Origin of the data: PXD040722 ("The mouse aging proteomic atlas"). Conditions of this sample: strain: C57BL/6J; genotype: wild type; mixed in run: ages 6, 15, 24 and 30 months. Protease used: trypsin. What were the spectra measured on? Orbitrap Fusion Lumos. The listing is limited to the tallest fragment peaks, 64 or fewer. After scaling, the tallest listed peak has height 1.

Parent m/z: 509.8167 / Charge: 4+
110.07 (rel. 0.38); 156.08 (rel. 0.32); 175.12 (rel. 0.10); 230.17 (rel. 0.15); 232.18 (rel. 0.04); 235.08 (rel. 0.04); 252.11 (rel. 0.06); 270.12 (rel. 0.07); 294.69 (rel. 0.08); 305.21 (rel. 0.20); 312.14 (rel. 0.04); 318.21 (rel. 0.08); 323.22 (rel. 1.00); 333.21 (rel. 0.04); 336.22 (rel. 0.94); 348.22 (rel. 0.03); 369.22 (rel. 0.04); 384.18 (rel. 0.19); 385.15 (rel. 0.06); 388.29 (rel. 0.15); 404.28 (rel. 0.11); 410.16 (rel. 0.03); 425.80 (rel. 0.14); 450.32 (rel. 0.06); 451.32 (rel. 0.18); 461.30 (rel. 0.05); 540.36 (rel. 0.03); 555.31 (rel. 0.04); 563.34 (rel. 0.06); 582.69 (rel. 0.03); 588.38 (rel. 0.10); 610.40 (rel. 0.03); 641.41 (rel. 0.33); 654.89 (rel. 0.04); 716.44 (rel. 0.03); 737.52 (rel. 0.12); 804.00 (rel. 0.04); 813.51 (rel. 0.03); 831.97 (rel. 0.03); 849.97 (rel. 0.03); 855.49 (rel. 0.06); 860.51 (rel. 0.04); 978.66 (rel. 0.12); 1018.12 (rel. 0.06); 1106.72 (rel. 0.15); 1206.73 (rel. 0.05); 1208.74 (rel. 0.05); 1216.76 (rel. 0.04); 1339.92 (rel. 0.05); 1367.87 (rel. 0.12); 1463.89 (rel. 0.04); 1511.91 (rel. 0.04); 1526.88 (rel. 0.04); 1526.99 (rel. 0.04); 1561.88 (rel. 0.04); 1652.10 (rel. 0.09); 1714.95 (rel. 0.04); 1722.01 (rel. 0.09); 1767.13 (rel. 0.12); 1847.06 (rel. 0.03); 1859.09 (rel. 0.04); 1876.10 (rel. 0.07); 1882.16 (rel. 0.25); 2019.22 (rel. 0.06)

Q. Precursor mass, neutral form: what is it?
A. First m/z − 1.00728, then × 4: 2035.238 Da.

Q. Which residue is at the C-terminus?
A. H = histidine.

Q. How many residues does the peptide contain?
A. The peptide has 9 residues.

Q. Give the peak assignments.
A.
110.07 → Imm-H
156.08 → y1
252.11 → y2-H2O
270.12 → y2
305.21 → whole tag
385.15 → y3
425.80 → b2 2+
610.40 → b5 2+
737.52 → b1
978.66 → b3
1106.72 → b4
1652.10 → b6
1767.13 → b7

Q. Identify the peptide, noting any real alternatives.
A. [TMTpro]-K[TMTpro]IQQLK[TMTpro]N[Deamidated]NH (confidence 99%)

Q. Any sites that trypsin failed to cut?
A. Cleavage did not occur after K1 and K6; the total is 2.